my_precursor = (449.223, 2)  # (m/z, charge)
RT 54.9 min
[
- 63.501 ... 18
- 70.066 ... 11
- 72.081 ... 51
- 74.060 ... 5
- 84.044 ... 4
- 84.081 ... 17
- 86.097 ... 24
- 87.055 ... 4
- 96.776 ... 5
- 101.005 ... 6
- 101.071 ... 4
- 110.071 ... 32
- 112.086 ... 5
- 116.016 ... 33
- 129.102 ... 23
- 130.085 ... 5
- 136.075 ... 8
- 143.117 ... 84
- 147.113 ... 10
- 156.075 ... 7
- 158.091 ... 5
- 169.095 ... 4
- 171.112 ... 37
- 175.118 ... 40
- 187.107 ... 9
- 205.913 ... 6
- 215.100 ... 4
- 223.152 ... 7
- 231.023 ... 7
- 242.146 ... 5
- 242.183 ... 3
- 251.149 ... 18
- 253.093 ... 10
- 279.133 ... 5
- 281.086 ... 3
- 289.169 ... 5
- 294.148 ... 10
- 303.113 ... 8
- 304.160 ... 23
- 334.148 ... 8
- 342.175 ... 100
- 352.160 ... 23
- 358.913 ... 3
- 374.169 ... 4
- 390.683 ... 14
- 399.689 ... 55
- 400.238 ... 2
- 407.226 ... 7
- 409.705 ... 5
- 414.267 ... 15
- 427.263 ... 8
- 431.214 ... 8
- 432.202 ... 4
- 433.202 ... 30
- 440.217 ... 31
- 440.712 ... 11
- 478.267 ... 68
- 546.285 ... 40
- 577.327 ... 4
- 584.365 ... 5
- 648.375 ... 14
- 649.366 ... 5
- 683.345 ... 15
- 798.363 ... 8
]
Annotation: 175.118 -> y1 +R | 304.160 -> y2 +E | 433.202 -> y3 +E | 546.285 -> y4 +I | 683.345 -> y5 +H | 342.175 -> y5(2+) | 798.363 -> y6 +D | 399.689 -> y6(2+) | 215.100 -> b2 +VD | 352.160 -> b3 +H | 158.091 -> y1-NH3 | 390.683 -> y6-H2O(2+) | 334.148 -> b3-H2O | 187.107 -> a2 | 440.217 -> precursor-H2O(2+) | 440.712 -> precursor-NH3(2+) | 223.152 -> int. HI-CO | 251.149 -> int. HI | 253.093 -> int. DH | 72.081 -> imm. V | 84.044 -> imm. E-H2O | 86.097 -> imm. L/I | 110.071 -> imm. H | 112.086 -> imm. R-NH3
Rank 1: VDHIEER
Probability: 99%
PTMs: none | Calculated monoisotopic mass: 896.4352 Da | Intensity explained: 54% | Bond coverage: 6 of 6 | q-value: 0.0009 | Neutral mass: 896.431 Da | Cleavage: one end was not made by the enzyme

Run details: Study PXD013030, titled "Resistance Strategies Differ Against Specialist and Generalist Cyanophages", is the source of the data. Sample details: organism: Synechococcus; treatment: cyanophage infection. Enzymatic digestion was performed using trypsin. Measured on Q Exactive (HCD).